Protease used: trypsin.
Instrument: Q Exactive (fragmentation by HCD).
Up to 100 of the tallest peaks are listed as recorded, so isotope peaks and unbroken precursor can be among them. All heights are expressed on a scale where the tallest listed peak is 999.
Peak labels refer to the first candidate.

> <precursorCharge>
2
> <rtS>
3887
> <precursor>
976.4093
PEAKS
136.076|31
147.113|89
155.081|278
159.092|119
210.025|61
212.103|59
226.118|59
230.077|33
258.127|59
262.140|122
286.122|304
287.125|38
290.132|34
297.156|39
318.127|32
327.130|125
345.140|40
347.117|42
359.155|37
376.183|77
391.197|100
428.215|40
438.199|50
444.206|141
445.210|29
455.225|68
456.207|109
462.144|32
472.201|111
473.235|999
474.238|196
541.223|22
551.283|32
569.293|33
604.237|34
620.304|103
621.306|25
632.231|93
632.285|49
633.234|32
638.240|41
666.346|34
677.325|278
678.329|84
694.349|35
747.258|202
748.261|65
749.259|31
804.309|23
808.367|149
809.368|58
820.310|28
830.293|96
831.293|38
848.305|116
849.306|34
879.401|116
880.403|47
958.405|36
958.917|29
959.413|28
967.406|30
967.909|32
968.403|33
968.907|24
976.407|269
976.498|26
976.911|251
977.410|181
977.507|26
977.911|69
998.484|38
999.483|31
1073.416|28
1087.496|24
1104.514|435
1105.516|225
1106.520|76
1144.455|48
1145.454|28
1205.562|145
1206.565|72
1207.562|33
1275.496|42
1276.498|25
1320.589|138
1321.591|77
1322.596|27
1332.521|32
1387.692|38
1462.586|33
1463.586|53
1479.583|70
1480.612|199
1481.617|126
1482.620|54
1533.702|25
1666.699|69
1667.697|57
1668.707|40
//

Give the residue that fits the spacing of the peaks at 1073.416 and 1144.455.
The gap amounts to 71.039; the matching residue is alanine (A) at residue mass 71.037.

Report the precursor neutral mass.
With 1.00728 as the proton mass, (m/z − 1.00728) × 2 = 1950.804 Da.

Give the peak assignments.
147.113: y1 +K; 262.140: y2 +D; 376.183: y3 +N; 473.235: y4 +P; 620.304: y5 +F; 677.325: y6 +G; 808.367: y7 +M; 879.401: y8 +A; 1104.514: y10 +PQ; 1205.562: y11 +T; 1320.589: y12 +D; 1480.612: y13 +C[+57.0215]; 1666.699: y14 +W; 155.081: b2 +PG; 286.122: b3 +M; 472.201: b4 +W; 632.231: b5 +C[+57.0215]; 747.258: b6 +D; 848.305: b7 +T; 1073.416: b9 +PQ; 1144.455: b10 +A; 1275.496: b11 +M; 1332.521: b12 +G; 1479.583: b13 +F; 359.155: y3-NH3; 455.225: y4-H2O; 456.207: y4-NH3; 1087.496: y10-NH3; 1463.586: y13-NH3; 830.293: b7-H2O; 258.127: a3; 444.206: a4; 604.237: a5; 820.310: a7; 967.406: precursor-H2O++; 976.407: precursor++; 212.103: internal PN; 226.118: internal PQ; 230.077: internal ND; 290.132: internal MW-CO; 297.156: internal PQA; 318.127: internal MW; 327.130: internal PND; 347.117: internal WC[+57.0215]; 462.144: internal WC[+57.0215]D; 632.285: internal PQAMGF; 159.092: imm. W; 287.125: b3 iso1; 445.210: a4 iso1; 474.238: y4 iso1; 621.306: y5 iso1; 633.234: b5 iso1; 678.329: y6 iso1; 748.261: b6 iso1; 749.259: b6 iso2; 809.368: y7 iso1; 831.293: b7-H2O iso1; 849.306: b7 iso1; 880.403: y8 iso1; 967.909: precursor-H2O++ iso1; 968.403: precursor-H2O++ iso2; 968.907: precursor-H2O++ iso3; 976.911: precursor++ iso1; 977.410: precursor++ iso2; 977.911: precursor++ iso3; 1105.516: y10 iso1; 1106.520: y10 iso2; 1145.454: b10 iso1; 1206.565: y11 iso1; 1207.562: y11 iso2; 1276.498: b11 iso1; 1321.591: y12 iso1; 1322.596: y12 iso2; 1481.617: y13 iso1; 1482.620: y13 iso2; 1667.697: y14 iso1; 1668.707: y14 iso2

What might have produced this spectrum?
  PGMWC[+57.0215]DTPQAMGFPNDK | near certain

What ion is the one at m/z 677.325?
For m/z 677.325, the assignment is y6: the last 6 residues (GFPNDK), charge 1+.